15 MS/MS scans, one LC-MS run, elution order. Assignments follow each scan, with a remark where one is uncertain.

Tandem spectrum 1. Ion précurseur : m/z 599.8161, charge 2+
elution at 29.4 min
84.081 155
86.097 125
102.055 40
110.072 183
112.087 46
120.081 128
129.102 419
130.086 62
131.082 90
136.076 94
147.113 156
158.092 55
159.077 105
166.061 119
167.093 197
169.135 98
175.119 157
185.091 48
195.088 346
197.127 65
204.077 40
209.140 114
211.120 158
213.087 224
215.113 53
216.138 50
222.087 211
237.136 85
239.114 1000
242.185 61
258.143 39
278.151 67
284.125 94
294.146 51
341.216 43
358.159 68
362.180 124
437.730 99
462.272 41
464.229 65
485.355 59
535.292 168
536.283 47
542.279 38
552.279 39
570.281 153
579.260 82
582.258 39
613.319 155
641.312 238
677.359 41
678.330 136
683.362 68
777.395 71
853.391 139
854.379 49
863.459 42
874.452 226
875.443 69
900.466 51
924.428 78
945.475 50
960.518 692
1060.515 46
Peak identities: 239.11 b2 | 960.52 y9 | 129.10 y1-H2O | 110.07 imm H | 211.12 a2 | 147.11 y1 | 84.08 imm K-NH3 | 570.28 internal PSVSQA | 86.10 imm L/I | 278.15 y2 | 130.09 y1-NH3 | 863.46 y8 | 462.27 y4 | 677.36 y6
Best hit: THPSVSQAIMK [confident]
Modifications: none
Monoisotopic mass: 1197.6176 Da
Matched intensity: 40%
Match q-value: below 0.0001

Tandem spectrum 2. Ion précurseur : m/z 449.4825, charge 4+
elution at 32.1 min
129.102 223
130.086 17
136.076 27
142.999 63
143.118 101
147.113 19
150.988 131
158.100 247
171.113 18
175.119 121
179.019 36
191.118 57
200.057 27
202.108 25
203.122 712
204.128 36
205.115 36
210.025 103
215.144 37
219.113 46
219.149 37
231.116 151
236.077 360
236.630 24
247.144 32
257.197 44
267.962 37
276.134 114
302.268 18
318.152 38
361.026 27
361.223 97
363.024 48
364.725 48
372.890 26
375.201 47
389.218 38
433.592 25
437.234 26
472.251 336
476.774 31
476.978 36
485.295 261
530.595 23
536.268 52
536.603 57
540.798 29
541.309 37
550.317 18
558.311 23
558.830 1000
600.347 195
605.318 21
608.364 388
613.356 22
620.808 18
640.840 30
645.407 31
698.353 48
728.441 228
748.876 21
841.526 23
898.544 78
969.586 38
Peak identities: 175.12 y1 | 143.12 a2 | 698.35 y11²⁺ | 476.77 y7²⁺ | 640.84 y10²⁺ | 540.80 y8²⁺ | 605.32 y9²⁺ | 748.88 y12²⁺ | 171.11 b2
Best hit: AVQTDAEQHRLELER [probable]
Modifications: none
Monoisotopic mass: 1793.9020 Da
Matched intensity: 7%
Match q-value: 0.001
Apparently also in the isolation window: MVFAGIKKPAER, charge 3, m/z 449.59; its peaks: 231.12 b2 | 375.20 y3 | 472.25 y4 | 600.35 y5 | 728.44 y6 | 841.53 y7 | 898.54 y8 | 969.59 y9

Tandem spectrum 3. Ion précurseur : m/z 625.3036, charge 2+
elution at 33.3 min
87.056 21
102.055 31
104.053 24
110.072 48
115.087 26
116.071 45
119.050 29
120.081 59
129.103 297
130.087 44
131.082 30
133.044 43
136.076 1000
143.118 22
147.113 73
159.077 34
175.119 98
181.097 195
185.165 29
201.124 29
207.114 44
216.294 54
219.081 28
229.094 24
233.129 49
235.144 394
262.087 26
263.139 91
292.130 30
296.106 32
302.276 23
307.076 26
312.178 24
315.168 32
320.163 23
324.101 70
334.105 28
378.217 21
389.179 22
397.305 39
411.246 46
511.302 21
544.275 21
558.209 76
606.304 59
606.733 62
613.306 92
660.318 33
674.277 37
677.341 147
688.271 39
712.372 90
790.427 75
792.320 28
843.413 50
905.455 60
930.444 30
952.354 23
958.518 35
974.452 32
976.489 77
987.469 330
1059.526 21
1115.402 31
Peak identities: 136.08 imm Y | 235.14 a2 | 987.47 y9 | 175.12 y1 | 613.31 y5 | 263.14 b2 | 712.37 y6 | 843.41 y7 | 110.07 imm H | 411.25 y3 | 930.44 y8 | 219.08 internal SM | 104.05 imm M | 312.18 y2 | 320.16 b3 | 389.18 b4-H2O
Best hit: YVGSMVSDVHR [confident]
Modifications: none
Monoisotopic mass: 1248.5921 Da
Matched intensity: 50%
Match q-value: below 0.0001

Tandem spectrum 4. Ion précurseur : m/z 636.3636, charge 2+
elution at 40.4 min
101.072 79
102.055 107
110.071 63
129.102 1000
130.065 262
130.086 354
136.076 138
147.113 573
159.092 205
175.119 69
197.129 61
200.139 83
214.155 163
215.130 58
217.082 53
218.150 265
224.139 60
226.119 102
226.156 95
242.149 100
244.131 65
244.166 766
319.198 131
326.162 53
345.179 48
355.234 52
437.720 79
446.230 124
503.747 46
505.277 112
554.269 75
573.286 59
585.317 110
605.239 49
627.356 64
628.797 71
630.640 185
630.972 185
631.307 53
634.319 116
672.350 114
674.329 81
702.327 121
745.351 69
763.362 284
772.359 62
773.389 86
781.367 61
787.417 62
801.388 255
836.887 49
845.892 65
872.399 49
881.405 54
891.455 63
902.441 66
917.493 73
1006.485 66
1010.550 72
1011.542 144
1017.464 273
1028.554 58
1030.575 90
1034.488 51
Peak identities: 129.10 y1-H2O | 244.17 y2 | 147.11 y1 | 130.09 y1-NH3 | 214.16 a2 | 1011.54 b9-NH3 | 242.15 b2 | 226.16 y2-H2O | 1030.58 y9 | 101.07 a1 | 917.49 y8 | 1010.55 b9-H2O | 627.36 prec-H2O²⁺ | 224.14 b2-H2O | 1028.55 b9 | 355.23 b3 | 345.18 internal DTK
Best hit: QLLTLDTKDPK [probable]
Modifications: none
Monoisotopic mass: 1270.7133 Da
Matched intensity: 44%
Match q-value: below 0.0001
Apparently also in the isolation window: WRELSETDKEEWTAK, charge 3, m/z 636.64; its peaks: 218.15 y2 | 319.20 y3 | 505.28 y4 | 585.32 b4 | 634.32 y5 | 672.35 b5 | 763.36 y6 | 801.39 b6 | 891.46 y7 | 902.44 b7 | 1006.49 y8 | 1017.46 b8

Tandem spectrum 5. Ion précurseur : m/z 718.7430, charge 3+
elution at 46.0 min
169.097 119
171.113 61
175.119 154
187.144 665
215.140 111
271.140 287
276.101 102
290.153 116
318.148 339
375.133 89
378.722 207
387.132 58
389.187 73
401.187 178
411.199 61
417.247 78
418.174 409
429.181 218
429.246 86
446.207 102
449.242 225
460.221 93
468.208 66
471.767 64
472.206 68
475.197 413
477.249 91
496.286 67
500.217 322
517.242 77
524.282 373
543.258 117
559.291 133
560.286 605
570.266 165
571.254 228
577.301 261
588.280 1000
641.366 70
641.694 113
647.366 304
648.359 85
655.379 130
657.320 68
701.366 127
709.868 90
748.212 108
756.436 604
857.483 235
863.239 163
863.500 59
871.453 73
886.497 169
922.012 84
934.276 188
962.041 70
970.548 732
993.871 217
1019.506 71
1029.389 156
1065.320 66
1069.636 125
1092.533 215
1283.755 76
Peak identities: 970.55 y18²⁺ | 187.14 a2 | 756.44 y6 | 647.37 y18³⁺ | 857.48 y7 | 378.72 y6²⁺ | 886.50 y16²⁺ | 175.12 y1 | 1069.64 y9 | 215.14 b2 | 429.25 y7²⁺ | 922.01 y17²⁺ | 1283.76 y11 | 871.45 b9 | 962.04 y18-NH3²⁺ | 641.37 y5-H2O | 472.21 internal PATSD
Best hit: TIPATSDGKTIVLTPEQVKR [probable]
Modifications: none
Monoisotopic mass: 2153.2056 Da
Matched intensity: 31%
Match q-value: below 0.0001

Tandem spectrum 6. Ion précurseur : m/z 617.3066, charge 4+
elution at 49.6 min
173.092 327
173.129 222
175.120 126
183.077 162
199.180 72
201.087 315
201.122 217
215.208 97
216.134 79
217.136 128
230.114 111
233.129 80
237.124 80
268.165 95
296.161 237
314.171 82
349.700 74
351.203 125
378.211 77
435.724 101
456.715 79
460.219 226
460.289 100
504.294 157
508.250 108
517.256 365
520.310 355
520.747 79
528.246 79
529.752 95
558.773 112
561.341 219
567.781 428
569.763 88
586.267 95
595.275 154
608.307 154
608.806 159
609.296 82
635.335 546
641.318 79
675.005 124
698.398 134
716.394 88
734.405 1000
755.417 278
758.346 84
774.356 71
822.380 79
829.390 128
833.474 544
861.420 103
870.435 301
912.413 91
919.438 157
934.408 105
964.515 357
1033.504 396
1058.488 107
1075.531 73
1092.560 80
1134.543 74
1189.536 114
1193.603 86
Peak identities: 734.41 y7 | 635.34 y6 | 833.47 y8 | 964.52 y9 | 520.31 y5 | 173.09 a2 | 201.09 b2 | 296.16 b3-H2O | 460.22 internal TQMV | 183.08 b2-H2O | 716.39 y7-H2O | 314.17 b3 | 528.25 b5-H2O
Best hit: EALMTTVHAM(+15.99)TATQMVVDGTSKK [likely]; else EALM(+15.99)TTVHAMTATQMVVDGTSKK [unlikely]
Positional isomers that this scan does not fully resolve.

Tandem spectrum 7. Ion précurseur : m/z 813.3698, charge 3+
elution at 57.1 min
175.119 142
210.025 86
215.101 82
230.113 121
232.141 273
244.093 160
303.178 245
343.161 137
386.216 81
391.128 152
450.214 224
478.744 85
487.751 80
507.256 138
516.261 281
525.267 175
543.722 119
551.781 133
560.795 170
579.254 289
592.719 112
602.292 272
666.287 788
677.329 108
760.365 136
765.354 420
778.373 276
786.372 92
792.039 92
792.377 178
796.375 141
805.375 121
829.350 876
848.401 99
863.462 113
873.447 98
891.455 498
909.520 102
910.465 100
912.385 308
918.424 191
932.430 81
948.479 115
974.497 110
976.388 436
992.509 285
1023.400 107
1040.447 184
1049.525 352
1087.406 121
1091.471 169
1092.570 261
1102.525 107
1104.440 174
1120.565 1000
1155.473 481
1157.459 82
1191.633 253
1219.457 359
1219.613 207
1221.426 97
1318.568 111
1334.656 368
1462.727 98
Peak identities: 1120.57 b10 | 829.35 y7 | 666.29 y6 | 891.46 b7 | 1155.47 y10-CH4SO | 976.39 y8 | 765.35 y7-CH4SO | 1334.66 b12 | 1219.46 y10 | 1049.53 b9 | 912.39 y8-CH4SO | 579.25 y5 | 992.51 b8 | 516.26 b9-H2O²⁺ | 778.37 b6 | 232.14 y2 | 602.29 y6-CH4SO | 1092.57 a10 | 303.18 y3 | 450.21 y4 | 1040.45 y9-CH4SO | 792.38 prec-CH4SO³⁺ M+1 | 525.27 b9²⁺ | 1104.44 y9 | 244.09 internal DQ | 391.13 internal DQM(+15.99) | 175.12 y1 | 796.38 b14-H2O²⁺ | 343.16 internal VDQ | 760.37 b6-H2O | 551.78 b10-H2O²⁺ | 230.11 internal TGA | 805.38 b14²⁺ | 1087.41 y9-NH3 | 543.72 y9-H2O²⁺ | 863.46 a7 | 974.50 b8-H2O | 677.33 b5 | 873.45 b7-H2O | 1462.73 b13 | 792.04 prec-CH4SO³⁺ | 215.10 internal VD | 386.22 y4-CH4SO | 487.75 b8-H2O²⁺
Best hit: EYRDLTLTGAVDQM(+15.99)YSEM(+15.99)AGR [confident]
Modifications: oxidation on M14 and oxidation on M18
Monoisotopic mass: 2437.0890 Da
Matched intensity: 82%
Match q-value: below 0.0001

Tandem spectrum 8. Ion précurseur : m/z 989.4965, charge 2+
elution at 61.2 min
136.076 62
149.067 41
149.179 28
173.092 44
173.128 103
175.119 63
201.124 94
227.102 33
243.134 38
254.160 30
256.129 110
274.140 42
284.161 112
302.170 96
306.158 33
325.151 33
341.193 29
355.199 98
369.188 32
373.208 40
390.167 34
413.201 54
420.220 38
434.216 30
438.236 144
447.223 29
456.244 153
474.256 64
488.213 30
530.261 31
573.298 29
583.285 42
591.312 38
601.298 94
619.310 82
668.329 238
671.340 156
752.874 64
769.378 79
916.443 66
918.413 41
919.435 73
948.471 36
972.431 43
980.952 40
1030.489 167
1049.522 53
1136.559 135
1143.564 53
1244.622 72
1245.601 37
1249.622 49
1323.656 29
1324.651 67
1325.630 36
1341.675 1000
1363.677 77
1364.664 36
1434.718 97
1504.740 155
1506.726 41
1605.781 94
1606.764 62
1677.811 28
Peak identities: 1341.68 y11 | 668.33 y5 | 1030.49 y8 | 671.34 y11²⁺ | 1504.74 y12 | 456.24 b5-H2O | 284.16 b3-H2O | 256.13 internal TAT-H2O | 173.13 a2 | 355.20 b4-H2O | 302.17 b3 | 201.12 b2 | 1605.78 y13 | 619.31 b6-H2O | 769.38 y6 | 1244.62 y10 | 1324.65 y11-NH3 | 916.44 y7 | 474.26 b5 | 752.87 y12²⁺ | 175.12 y1 | 136.08 imm Y | 1143.56 y9 | 173.09 internal TA | 274.14 internal TAT | 373.21 b4 | 306.16 y2 | 434.22 y3 | 1323.66 y11-H2O
Best hit: SITATYPTLNFTPHQMR [confident]
Modifications: none
Monoisotopic mass: 1976.9778 Da
Matched intensity: 67%
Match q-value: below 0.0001

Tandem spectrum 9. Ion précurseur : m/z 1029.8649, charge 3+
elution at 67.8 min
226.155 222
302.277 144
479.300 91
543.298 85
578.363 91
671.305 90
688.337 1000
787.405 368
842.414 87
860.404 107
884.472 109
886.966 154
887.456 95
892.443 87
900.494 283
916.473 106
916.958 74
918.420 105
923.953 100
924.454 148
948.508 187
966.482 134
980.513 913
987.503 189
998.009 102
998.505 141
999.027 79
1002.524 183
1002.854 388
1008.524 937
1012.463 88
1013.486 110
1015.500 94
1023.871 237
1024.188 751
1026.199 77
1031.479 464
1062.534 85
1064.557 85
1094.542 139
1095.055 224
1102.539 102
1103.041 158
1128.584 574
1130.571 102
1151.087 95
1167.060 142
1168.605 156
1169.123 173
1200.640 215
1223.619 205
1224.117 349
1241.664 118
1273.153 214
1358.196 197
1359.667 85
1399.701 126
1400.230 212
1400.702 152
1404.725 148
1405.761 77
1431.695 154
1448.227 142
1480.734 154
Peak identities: 688.34 y7 | 1008.52 prec-CH4SO³⁺ | 980.51 b17²⁺ | 1024.19 prec-NH3³⁺ | 1128.58 y11 | 787.41 y8 | 1224.12 y22²⁺ M+1 | 900.49 y9 | 1023.87 prec-H2O³⁺ | 226.16 b2 | 1200.64 b21²⁺ | 1273.15 y23²⁺ | 1223.62 y22²⁺ | 1358.20 y25²⁺ | 1103.04 y20²⁺ M+1 | 1431.70 y26²⁺ | 924.45 b16²⁺ M+1 | 1404.73 y13 | 1167.06 y21²⁺ | 1448.23 b27-H2O²⁺ | 1094.54 b19²⁺ | 1241.66 y12 | 1102.54 y20²⁺ | 923.95 b16²⁺ | 1151.09 b20²⁺ | 578.36 b6-CH4SO | 671.31 y7-NH3 | 842.41 b15²⁺ | 543.30 b5 | 1064.56 b10-CH4SO
Best hit: KPM(+15.99)GLVLEEDERGNVYIVEIVPGSNASR [probable]
Modifications: oxidation on M3
Monoisotopic mass: 3086.5706 Da
Matched intensity: 63%
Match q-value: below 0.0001

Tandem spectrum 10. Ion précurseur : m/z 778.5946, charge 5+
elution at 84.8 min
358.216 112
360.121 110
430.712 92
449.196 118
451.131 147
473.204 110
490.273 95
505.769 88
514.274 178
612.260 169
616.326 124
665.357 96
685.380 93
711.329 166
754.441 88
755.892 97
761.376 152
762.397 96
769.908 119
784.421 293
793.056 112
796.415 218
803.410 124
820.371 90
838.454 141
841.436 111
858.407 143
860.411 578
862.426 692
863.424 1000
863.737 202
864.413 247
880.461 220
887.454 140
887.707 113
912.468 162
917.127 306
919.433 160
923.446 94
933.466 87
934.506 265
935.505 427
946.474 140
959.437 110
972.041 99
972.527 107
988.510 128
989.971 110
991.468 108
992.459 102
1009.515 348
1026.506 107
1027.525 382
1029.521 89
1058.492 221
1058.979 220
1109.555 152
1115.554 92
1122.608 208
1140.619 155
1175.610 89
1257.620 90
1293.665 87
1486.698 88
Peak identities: 863.42 b8-NH3 | 860.41 y7 | 1027.53 b9 | 1009.52 b9-H2O | 917.13 y22³⁺ | 1058.49 y17²⁺ | 880.46 b8 | 796.42 y7-CH4SO | 1122.61 b10-H2O | 514.27 b9²⁺ | 1140.62 b10 | 988.51 y8 | 616.33 y5 | 803.41 y13²⁺ | 358.22 internal PLF | 989.97 y16²⁺ | 1026.51 y17-CH4SO²⁺ | 665.36 y11²⁺ | 430.71 y7²⁺ | 1293.67 y21²⁺
Best hit: ENVVRPANFIYPLFIHEEDFEVEIKPM(+15.99)PGC(+57.02)LR(+14.02) [probable]
Modifications: oxidation on M27, carbamidomethylation on C30 and methylation on R32
Monoisotopic mass: 3887.9379 Da
Matched intensity: 42%
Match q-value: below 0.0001

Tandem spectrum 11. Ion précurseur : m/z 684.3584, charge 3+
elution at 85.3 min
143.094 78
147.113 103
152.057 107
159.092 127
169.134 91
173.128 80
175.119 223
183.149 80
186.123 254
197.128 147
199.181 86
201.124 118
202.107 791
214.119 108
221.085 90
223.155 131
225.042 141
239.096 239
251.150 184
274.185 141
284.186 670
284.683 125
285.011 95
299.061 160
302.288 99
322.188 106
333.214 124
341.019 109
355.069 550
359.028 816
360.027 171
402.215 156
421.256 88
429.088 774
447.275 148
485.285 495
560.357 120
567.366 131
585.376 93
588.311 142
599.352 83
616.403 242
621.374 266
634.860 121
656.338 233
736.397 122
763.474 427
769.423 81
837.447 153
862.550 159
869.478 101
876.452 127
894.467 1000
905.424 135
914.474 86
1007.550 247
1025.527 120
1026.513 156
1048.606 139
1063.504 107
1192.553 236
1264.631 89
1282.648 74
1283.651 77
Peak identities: 894.47 y8 | 621.37 y5 | 186.12 a2 | 1007.55 y9 | 656.34 b6 | 175.12 y1 | 1026.51 b10-H2O | 837.45 y7 | 876.45 y8-H2O | 736.40 y6 | 214.12 b2 | 322.19 y2 | 1264.63 y12-H2O | 421.26 y3 | 769.42 b7 | 1283.65 y12 M+1 | 1282.65 y12
Best hit: NVQSQVIGSMIGTDSIVFR [confident]
Modifications: none
Monoisotopic mass: 2050.0517 Da
Matched intensity: 26%
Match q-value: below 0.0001

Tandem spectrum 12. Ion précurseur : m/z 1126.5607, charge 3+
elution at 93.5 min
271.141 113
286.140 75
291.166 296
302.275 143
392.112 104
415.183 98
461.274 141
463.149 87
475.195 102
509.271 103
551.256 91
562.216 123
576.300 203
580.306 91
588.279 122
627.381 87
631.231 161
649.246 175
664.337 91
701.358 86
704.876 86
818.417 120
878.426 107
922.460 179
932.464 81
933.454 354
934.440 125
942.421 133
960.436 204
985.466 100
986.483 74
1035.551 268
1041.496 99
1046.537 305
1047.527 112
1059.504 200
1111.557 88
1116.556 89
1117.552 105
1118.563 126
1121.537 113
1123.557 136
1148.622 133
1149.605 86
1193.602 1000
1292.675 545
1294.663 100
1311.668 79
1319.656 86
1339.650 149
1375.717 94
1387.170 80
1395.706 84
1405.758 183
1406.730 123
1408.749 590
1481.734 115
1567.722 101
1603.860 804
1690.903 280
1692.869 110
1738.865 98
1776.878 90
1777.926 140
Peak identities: 1408.75 y13 | 1035.55 y10 | 922.46 y9 | 1148.62 y11 | 588.28 b6 | 271.14 b3 | 509.27 y5 | 475.20 b5 | 985.47 b18²⁺ | 1294.66 y12-NH3 | 580.31 y6 | 704.88 y13²⁺ | 701.36 b7 | 1395.71 y25²⁺ | 1387.17 y25-NH3²⁺
Best hit: AAQM(+15.99)GILAMMVHEQLSNQPYIINDLAGAAYK [probable]
Modifications: oxidation on M4
Monoisotopic mass: 3376.6618 Da
Matched intensity: 21%
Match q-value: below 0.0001
Apparently also in the isolation window: VADEM(+15.99)SPTLVFIDEIDAVGSK, charge 2, m/z 1126.56; its peaks: 286.14 b3 | 291.17 y3 | 415.18 b4 | 461.27 y5 | 562.22 b5 | 576.30 y6 | 649.25 b6 | 933.45 y9 | 960.44 b9 | 1046.54 y10 | 1059.50 b10 | 1193.60 y11 | 1292.68 y12 | 1319.66 b12 | 1405.76 y13 | 1603.86 y15

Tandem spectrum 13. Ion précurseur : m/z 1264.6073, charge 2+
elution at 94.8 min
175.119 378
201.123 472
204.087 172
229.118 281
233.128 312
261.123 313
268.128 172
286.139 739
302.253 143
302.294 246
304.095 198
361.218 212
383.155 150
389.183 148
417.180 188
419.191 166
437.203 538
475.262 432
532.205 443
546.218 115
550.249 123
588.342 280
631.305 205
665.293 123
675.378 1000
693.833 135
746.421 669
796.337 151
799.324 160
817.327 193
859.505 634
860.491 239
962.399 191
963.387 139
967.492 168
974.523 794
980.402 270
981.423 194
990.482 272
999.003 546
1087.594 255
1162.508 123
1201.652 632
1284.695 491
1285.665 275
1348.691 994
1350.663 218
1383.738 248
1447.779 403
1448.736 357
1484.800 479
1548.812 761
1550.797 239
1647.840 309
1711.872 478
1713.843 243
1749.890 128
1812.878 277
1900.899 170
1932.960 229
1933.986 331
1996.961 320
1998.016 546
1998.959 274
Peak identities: 675.38 y6 | 1348.69 y12 | 974.52 y9 | 1548.81 y14 | 286.14 b3 | 746.42 y7 | 859.51 y8 | 1201.65 y11 | 999.00 y18²⁺ | 1284.70 y12-CH4SO | 1484.80 y14-CH4SO | 1711.87 y15 | 201.12 a2 | 532.21 b5 | 475.26 y4 | 1447.78 y13 | 175.12 y1 | 229.12 b2 | 588.34 y5 | 990.48 y18-NH3²⁺ | 980.40 b9 | 1087.59 y10 | 361.22 y3 | 304.10 internal GMD | 817.33 b8 | 962.40 b9-H2O | 417.18 b4 | 268.13 b3-H2O | 799.32 b8-H2O | 389.18 a4 | 1162.51 b11-H2O | 550.25 internal PSTYT
Best hit: DLGMDPSTYTVM(+15.99)NLDLASLNSVR [confident]
Modifications: oxidation on M12
Monoisotopic mass: 2527.1934 Da
Matched intensity: 64%
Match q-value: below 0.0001

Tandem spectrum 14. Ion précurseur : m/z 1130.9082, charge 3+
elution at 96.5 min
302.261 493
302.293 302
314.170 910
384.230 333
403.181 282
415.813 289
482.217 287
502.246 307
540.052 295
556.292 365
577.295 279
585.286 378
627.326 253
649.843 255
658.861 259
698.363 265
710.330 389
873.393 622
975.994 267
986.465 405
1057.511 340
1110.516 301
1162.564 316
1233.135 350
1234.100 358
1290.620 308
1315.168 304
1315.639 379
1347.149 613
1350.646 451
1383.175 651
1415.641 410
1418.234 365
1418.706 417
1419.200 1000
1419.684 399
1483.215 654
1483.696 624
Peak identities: 314.17 b3 | 1347.15 y24²⁺ | 1415.64 b27-H2O²⁺ | 556.29 b5 | 1418.23 y26²⁺ | 1233.14 y22²⁺ | 1290.62 y23²⁺ | 1315.17 y24-CH4SO²⁺ | 975.99 y16²⁺ | 698.36 b7 | 658.86 y11²⁺ | 649.84 y11-H2O²⁺ | 627.33 b6
Best hit: EALLEAALDAAEGADM(+15.99)LM(+15.99)VKPGMPYLDVIRR [possible]; else EALLEAALDAAEGADMLM(+15.99)VKPGM(+15.99)PYLDVIRR [unlikely]; else EALLEAALDAAEGADM(+15.99)LMVKPGM(+15.99)PYLDVIRR [unlikely]
Positional isomers that this scan does not fully resolve.

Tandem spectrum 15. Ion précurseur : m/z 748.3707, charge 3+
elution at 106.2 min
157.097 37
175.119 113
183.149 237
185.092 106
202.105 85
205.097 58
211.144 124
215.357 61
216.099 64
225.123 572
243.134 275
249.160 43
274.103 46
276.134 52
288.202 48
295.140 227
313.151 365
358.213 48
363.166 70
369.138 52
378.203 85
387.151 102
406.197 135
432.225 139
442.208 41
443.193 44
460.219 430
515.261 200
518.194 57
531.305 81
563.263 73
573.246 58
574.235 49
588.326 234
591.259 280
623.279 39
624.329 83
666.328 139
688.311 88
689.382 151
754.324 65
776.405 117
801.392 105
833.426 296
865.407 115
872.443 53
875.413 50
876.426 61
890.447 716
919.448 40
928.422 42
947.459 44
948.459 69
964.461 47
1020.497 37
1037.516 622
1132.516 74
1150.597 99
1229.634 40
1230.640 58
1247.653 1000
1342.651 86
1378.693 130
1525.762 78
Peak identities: 1247.65 y12 | 890.45 y9 | 1037.52 y10 | 225.12 b2-H2O | 460.22 internal PSQF | 313.15 internal PSQ | 833.43 y8 | 591.26 internal PSQFM | 243.13 b2 | 183.15 internal PI-CO | 588.33 y5 | 295.14 internal PSQ-H2O | 406.20 b3 | 1378.69 y13 | 211.14 internal PI | 776.41 y7 | 865.41 b7 | 175.12 y1 | 185.09 internal PS | 1150.60 y11 | 688.31 internal PSQFMP | 378.20 a3 | 624.33 y12²⁺ | 531.31 y4 | 1525.76 y14 | 363.17 internal SQF | 216.10 internal SQ | 205.10 internal FG | 1230.64 y12-H2O M+1 | 872.44 y9-H2O | 276.13 internal QF | 288.20 y2 | 358.21 internal PIF | 1229.63 y12-H2O | 919.45 y17²⁺ | 157.10 internal PS-CO | 1020.50 y10-NH3
Best hit: (+42.01)-SLYPSQFMPIFGGSTGGWLR [confident]
Modifications: acetylation on the N-terminus
Monoisotopic mass: 2242.0881 Da
Matched intensity: 78%
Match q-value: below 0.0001

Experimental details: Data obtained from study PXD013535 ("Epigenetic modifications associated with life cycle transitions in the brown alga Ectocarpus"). The sample comes from Ectocarpus siliculosus. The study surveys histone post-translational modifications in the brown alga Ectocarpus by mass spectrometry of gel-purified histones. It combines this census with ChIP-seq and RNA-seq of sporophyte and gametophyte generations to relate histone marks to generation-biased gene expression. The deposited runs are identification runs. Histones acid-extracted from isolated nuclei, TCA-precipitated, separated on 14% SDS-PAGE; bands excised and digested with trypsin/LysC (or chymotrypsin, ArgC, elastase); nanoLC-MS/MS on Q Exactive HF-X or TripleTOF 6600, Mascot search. The sample: strain: Ec32; material: histones from isolated nuclei; extract: acid-extracted histones, SDS-PAGE gel band, protease digest. Protease used: trypsin. Run on Q Exactive HF-X, fragmented with HCD.